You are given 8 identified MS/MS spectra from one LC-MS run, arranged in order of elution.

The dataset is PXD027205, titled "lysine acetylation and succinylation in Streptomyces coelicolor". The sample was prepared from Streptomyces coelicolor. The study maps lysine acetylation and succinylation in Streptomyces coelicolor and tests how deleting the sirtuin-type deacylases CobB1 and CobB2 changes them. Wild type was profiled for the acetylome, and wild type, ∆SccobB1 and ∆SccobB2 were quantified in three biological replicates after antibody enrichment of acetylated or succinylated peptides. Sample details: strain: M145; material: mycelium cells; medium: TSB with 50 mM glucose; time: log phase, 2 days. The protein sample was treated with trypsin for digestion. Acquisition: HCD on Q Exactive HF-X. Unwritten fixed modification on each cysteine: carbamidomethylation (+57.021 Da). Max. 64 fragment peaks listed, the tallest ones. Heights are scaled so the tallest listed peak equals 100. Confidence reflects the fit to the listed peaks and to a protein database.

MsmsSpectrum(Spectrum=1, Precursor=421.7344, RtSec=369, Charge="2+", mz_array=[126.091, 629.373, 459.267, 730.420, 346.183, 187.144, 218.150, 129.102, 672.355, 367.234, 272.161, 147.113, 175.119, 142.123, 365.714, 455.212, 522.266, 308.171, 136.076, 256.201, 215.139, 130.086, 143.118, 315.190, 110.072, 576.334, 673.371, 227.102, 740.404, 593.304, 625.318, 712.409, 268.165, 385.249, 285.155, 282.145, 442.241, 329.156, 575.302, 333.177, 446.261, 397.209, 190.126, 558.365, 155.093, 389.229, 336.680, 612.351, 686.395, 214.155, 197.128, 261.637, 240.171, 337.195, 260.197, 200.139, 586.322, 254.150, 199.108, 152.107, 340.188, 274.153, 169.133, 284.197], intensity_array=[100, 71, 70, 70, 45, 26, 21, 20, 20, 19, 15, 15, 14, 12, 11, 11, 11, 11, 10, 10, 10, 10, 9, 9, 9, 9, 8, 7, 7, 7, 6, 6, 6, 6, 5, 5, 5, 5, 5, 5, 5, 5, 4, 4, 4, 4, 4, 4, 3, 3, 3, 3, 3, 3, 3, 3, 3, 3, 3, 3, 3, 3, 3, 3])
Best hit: K(+42.01)PDELAK
Confidence: 90%
Monoisotopic mass: 841.4545 Da
Share of listed intensity explained: 28%
Measured neutral mass: 841.454 Da
Labelled peaks: 147.113 = y1, 218.150 = y2, 575.302 = y5, 672.355 = y6, 336.680 = y6^2+, 268.165 = b2, 625.318 = b5, 129.102 = y1-H2O, 130.086 = y1-NH3, 200.139 = y2-H2O, 143.118 = a1, 240.171 = a2, 126.091 = Imm-K(ac)-NH3

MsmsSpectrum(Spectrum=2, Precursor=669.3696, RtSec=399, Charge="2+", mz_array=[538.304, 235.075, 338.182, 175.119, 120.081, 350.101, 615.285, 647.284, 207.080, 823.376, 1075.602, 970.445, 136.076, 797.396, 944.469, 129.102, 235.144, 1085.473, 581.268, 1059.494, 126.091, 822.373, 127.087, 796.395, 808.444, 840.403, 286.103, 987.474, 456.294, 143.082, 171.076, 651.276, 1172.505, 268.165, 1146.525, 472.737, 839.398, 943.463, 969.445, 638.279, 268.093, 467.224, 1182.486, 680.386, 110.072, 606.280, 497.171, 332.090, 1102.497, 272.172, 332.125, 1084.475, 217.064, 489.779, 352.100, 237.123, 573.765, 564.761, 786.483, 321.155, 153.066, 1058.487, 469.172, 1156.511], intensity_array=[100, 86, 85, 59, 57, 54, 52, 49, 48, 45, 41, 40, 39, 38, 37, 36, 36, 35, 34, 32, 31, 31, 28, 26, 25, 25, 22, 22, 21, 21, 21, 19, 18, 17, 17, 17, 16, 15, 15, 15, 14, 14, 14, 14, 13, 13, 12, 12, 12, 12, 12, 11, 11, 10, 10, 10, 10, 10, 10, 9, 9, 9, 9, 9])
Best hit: VYPK(+42.01)QSHPALR
Confidence: 99%
Monoisotopic mass: 1336.7252 Da
Share of listed intensity explained: 23%
Measured neutral mass: 1336.725 Da
Labelled peaks: 175.119 = y1, 456.294 = y4, 680.386 = y6, 808.444 = y7, 489.779 = y8^2+, 1075.602 = y9, 538.304 = y9^2+, 235.144 = a2, 110.072 = Imm-H, 126.091 = Imm-K(ac)-NH3, 136.076 = Imm-Y

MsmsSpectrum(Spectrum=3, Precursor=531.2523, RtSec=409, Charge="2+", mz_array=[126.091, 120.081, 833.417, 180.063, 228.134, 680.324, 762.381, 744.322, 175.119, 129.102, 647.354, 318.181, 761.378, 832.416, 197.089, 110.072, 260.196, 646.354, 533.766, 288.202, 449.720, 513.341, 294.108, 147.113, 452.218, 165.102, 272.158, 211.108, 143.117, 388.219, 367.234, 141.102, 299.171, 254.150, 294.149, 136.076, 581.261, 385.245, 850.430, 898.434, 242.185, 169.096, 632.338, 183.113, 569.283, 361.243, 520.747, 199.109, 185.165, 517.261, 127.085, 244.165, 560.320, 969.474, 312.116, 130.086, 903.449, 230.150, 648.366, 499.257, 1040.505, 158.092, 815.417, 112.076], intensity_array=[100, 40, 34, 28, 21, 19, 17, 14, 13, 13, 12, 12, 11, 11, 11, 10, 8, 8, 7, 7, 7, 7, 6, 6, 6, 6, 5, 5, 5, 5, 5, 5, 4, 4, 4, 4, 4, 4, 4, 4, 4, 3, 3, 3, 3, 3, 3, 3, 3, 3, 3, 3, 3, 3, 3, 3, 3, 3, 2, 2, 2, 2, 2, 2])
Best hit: FK(+42.01)YESAM(+15.99)K
Confidence: 99%
Monoisotopic mass: 1060.4899 Da
Share of listed intensity explained: 44%
Measured neutral mass: 1060.490 Da
Labelled peaks: 147.113 = y1, 294.149 = y2, 452.218 = y4, 581.261 = y5, 744.322 = y6, 318.181 = b2, 129.102 = y1-H2O, 130.086 = y1-NH3, 230.150 = y2-CH4SO, 388.219 = y4-CH4SO, 517.261 = y5-CH4SO, 680.324 = y6-CH4SO, 850.430 = y7-CH4SO, 499.257 = prec-CH4SO^2+, 120.081 = Imm-F, 126.091 = Imm-K(ac)-NH3, 136.076 = Imm-Y, 143.117 = Imm-K(ac)

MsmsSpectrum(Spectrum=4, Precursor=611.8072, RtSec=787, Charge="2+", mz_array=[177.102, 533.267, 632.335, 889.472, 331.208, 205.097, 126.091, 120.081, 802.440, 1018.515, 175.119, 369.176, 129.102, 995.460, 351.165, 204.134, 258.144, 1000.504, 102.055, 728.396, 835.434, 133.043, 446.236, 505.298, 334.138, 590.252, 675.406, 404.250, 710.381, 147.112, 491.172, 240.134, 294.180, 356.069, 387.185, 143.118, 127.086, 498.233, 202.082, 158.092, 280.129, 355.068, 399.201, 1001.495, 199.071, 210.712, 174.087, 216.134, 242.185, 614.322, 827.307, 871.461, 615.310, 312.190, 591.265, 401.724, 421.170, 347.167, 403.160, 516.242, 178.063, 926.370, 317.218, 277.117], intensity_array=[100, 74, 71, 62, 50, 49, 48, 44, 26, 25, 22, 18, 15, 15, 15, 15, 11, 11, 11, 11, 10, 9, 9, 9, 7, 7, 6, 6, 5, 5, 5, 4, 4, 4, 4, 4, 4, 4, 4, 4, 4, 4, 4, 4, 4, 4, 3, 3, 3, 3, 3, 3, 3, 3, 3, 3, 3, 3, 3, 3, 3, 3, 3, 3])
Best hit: GFESK(+42.01)VSDGVR
Confidence: 99%
Monoisotopic mass: 1221.5990 Da
Share of listed intensity explained: 77%
Measured neutral mass: 1221.600 Da
Labelled peaks: 175.119 = y1, 331.208 = y3, 446.236 = y4, 533.267 = y5, 632.335 = y6, 802.440 = y7, 401.724 = y7^2+, 889.472 = y8, 1018.515 = y9, 205.097 = b2, 334.138 = b3, 421.170 = b4, 158.092 = y1-NH3, 516.242 = y5-NH3, 614.322 = y6-H2O, 615.310 = y6-NH3, 871.461 = y8-H2O, 1000.504 = y9-H2O, 1001.495 = y9-NH3, 403.160 = b4-H2O, 177.102 = a2, 240.134 = SK(+42.01)-H2O internal, 258.144 = SK(+42.01) internal, 277.117 = FE internal, 369.176 = ESK(+42.01)-H2O internal, 387.185 = ESK(+42.01) internal, 102.055 = Imm-E, 120.081 = Imm-F, 126.091 = Imm-K(ac)-NH3, 143.118 = Imm-K(ac)

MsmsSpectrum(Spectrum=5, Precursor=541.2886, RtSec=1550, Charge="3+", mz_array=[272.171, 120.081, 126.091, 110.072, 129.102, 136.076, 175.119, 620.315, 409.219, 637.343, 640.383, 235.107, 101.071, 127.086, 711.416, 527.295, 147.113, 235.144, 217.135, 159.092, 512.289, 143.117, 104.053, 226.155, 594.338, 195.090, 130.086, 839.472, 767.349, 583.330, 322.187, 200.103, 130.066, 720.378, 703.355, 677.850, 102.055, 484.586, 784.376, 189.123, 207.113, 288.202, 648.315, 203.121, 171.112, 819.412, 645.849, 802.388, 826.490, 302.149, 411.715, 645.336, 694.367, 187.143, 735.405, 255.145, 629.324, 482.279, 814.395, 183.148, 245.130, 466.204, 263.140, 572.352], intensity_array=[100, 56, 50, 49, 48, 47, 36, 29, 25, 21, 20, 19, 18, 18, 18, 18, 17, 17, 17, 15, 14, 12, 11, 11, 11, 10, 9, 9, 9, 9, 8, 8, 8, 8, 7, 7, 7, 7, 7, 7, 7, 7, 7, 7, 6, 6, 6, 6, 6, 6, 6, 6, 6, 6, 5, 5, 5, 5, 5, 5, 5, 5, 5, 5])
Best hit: KPPFGIAQM(+15.99)GK(+42.01)SFR
Confidence: 99%
Monoisotopic mass: 1620.8446 Da
Share of listed intensity explained: 33%
Measured neutral mass: 1620.844 Da
Labelled peaks: 175.119 = y1, 322.187 = y2, 409.219 = y3, 226.155 = b2, 527.295 = b5, 640.383 = b6, 711.416 = b7, 839.472 = b8, 255.145 = b5-H2O^2+, 302.149 = PFG internal, 512.289 = PPFGI internal, 101.071 = Imm-Q, 104.053 = Imm-M, 120.081 = Imm-F, 126.091 = Imm-K(ac)-NH3, 143.117 = Imm-K(ac)

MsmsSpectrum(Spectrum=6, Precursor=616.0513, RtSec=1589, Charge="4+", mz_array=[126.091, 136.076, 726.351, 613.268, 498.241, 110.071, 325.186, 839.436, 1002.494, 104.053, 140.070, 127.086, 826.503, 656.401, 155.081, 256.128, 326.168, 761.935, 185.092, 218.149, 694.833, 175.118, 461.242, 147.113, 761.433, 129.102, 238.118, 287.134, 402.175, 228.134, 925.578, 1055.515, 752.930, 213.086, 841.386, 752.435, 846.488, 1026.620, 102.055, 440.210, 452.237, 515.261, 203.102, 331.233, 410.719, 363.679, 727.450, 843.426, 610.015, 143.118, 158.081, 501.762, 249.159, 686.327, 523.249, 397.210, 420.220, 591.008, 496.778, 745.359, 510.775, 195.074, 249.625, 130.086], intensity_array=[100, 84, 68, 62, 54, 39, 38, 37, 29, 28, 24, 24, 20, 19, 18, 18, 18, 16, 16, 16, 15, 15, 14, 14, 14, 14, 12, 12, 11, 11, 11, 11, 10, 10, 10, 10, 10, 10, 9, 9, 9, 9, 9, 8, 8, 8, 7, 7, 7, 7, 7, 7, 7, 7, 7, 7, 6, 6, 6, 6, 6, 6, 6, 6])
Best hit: ETGK(+42.01)TYHITPGTMYLLDGHER
Confidence: 90%
Monoisotopic mass: 2460.1744 Da
Share of listed intensity explained: 66%
Measured neutral mass: 2460.176 Da
Labelled peaks: 175.118 = y1, 498.241 = y4, 249.625 = y4^2+, 613.268 = y5, 726.351 = y6, 363.679 = y6^2+, 839.436 = y7, 420.220 = y7^2+, 1002.494 = y8, 694.833 = y12^2+, 745.359 = y13^2+, 287.134 = b7^3+, 686.327 = y12-NH3^2+, 213.086 = b2-H2O, 440.210 = b4-H2O, 841.386 = b7-H2O, 1055.515 = b9-H2O, 102.055 = a1, 203.102 = a2, 127.086 = PG-CO internal, 155.081 = PG internal, 228.134 = GK(+42.01) internal, 238.118 = TPG-H2O internal, 256.128 = TPG internal, 402.175 = TYH internal, 515.261 = TYHI internal, 104.053 = Imm-M, 110.071 = Imm-H, 126.091 = Imm-K(ac)-NH3, 136.076 = Imm-Y, 143.118 = Imm-K(ac)

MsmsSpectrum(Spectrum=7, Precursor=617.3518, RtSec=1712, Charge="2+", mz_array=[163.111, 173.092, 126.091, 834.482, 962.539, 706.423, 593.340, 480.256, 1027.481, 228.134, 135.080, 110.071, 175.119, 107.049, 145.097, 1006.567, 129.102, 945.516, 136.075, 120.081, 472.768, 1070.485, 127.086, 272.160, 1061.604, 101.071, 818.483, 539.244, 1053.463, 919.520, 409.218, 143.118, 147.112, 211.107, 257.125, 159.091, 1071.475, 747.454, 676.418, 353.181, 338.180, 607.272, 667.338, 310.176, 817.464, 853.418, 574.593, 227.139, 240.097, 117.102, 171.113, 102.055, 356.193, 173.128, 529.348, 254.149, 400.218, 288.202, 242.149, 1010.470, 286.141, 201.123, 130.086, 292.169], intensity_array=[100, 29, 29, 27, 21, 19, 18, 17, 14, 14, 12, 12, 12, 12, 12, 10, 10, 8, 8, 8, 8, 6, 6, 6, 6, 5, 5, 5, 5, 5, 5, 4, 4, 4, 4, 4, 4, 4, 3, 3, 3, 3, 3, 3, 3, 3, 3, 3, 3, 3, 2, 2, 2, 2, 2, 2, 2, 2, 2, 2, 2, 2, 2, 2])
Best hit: GK(+42.01)STAAFGLALR
Confidence: 90%
Monoisotopic mass: 1232.6877 Da
Share of listed intensity explained: 19%
Measured neutral mass: 1232.689 Da
Labelled peaks: 175.119 = y1, 288.202 = y2, 529.348 = y5, 676.418 = y6, 747.454 = y7, 818.483 = y8, 919.520 = y9, 1006.567 = y10, 228.134 = b2, 353.181 = b7^2+, 211.107 = b2-NH3, 120.081 = Imm-F, 126.091 = Imm-K(ac)-NH3, 143.118 = Imm-K(ac)

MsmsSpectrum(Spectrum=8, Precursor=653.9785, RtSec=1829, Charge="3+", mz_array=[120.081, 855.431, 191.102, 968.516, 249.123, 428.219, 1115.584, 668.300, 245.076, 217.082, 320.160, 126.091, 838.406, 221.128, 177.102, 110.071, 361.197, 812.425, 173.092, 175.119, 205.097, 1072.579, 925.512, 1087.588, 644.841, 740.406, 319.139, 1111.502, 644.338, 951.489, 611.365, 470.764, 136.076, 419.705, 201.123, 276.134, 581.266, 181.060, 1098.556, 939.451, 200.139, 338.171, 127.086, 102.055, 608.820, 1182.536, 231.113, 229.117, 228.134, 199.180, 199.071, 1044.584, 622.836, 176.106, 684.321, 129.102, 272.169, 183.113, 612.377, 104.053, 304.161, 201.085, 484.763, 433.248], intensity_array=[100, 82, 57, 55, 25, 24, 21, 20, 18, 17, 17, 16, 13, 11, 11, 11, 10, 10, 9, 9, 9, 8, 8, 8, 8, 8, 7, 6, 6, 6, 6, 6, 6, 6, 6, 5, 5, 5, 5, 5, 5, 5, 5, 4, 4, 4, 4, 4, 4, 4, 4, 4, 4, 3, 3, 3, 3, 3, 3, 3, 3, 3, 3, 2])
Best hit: GFNLGFAAAGDTK(+42.01)SNYER
Confidence: 99%
Monoisotopic mass: 1958.9123 Da
Share of listed intensity explained: 30%
Measured neutral mass: 1958.914 Da
Labelled peaks: 175.119 = y1, 304.161 = y2, 581.266 = y4, 668.300 = y5, 838.406 = y6, 419.705 = y6^2+, 939.451 = y7, 1111.502 = y9, 1182.536 = y10, 205.097 = b2, 319.139 = b3, 177.102 = a2, 276.134 = GFA internal, 102.055 = Imm-E, 120.081 = Imm-F, 126.091 = Imm-K(ac)-NH3, 136.076 = Imm-Y